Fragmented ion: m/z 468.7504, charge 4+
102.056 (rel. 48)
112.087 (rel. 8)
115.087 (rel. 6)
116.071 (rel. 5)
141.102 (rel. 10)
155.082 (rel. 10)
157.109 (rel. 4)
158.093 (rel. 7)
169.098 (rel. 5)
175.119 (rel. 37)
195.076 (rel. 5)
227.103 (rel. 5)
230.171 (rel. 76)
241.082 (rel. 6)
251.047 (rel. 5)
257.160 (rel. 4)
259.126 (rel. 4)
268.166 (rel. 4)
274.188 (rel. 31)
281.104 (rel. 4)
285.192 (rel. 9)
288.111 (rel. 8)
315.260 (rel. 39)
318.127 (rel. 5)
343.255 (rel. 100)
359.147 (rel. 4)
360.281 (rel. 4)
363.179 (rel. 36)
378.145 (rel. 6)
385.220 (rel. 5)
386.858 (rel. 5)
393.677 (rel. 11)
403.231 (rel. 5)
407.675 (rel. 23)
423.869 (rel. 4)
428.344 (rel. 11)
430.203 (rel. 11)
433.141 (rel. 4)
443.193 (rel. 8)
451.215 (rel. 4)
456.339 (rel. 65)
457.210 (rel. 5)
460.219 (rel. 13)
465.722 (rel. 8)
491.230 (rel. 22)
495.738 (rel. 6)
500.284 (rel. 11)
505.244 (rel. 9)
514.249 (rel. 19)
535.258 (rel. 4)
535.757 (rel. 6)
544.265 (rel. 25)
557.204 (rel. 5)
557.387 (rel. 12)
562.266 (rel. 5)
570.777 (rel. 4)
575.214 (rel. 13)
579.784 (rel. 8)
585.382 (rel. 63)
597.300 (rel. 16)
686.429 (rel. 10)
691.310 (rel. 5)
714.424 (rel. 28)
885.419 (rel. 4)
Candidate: unknown
Neutral mass: 1870.972 Da

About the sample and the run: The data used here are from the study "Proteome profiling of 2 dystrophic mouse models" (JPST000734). Sample source (organism): Mus musculus. Sample details: strain: C57BL/6 background; material: tibialis anterior muscle; health: mixed: healthy and Duchenne muscular dystrophy models; time: 80 weeks of age; multiplexed genotypes: wild type, mdx, mdx52 (3 mice each); fraction: IEF fraction 32. The proteins were cleaved with trypsin. Recorded with HCD fragmentation (instrument: Q Exactive).